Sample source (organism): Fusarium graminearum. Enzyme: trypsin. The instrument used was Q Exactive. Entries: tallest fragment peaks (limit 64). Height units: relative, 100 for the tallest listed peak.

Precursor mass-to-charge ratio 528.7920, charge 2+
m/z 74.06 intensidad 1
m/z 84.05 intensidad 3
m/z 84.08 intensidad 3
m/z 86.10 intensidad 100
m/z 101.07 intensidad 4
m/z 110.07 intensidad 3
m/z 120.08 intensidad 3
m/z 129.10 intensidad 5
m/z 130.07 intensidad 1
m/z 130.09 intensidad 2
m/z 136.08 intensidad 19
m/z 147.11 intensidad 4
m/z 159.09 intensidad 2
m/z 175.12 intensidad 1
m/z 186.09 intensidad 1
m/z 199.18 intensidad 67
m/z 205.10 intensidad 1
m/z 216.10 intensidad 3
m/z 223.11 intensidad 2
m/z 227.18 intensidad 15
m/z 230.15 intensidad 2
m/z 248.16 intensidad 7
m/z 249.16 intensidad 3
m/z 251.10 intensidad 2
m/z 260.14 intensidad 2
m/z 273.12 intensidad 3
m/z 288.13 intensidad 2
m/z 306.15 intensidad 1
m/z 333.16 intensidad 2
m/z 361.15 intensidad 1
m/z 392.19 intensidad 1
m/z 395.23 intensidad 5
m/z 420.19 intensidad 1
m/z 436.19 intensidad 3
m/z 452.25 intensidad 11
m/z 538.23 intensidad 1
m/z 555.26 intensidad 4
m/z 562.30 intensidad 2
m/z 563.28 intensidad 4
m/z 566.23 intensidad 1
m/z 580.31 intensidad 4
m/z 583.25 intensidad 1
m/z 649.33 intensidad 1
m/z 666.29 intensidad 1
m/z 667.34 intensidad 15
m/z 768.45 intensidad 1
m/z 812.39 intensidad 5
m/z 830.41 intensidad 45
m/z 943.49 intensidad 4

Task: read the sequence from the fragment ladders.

From precursor m/z 528.7920 and charge 2+, the neutral mass comes to 1055.569 Da.

y ladder, starting at 19.018 for water plus a proton, read from the C-terminus:
y1 147.11: +128.09 = K
y2 248.16: +101.05 = T
y3 395.23: +147.07 = F
y4 452.25: +57.02 = G
y5 580.31: +128.06 = Q
y6 667.34: +87.03 = S
y7 830.41: +163.07 = Y
y8 943.49: +113.08 = L/I
From the end of the y ladder to the whole peptide (MH+): 113.09 = L/I

Calculated mass 1055.565 Da; matched peptide LIYSQGFTK. Note that the steps do not separate L from I.

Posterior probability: 99%
Peak labels:
- y1, 147.11
- y2, 248.16
- y3, 395.23
- y4, 452.25
- y5, 580.31
- y6, 667.34
- y7, 830.41
- y8, 943.49
- b2, 227.18
- y1-H2O, 129.10
- y1-NH3, 130.09
- y2-H2O, 230.15
- y5-H2O, 562.30
- y5-NH3, 563.28
- y6-H2O, 649.33
- y7-H2O, 812.39
- a2, 199.18
- QG internal, 186.09
- GF internal, 205.10
- SQ internal, 216.10
- YS-CO internal, 223.11
- YS internal, 251.10
- SQG internal, 273.12
- GFT-H2O internal, 288.13
- GFT internal, 306.15
- QGF internal, 333.16
- SQGF internal, 420.19
- YSQG internal, 436.19
- Imm-T, 74.06
- Imm-Q-NH3, 84.05
- Imm-K-NH3, 84.08
- Imm-L/I, 86.10
- Imm-Q, 101.07
- Imm-F, 120.08
- Imm-Y, 136.08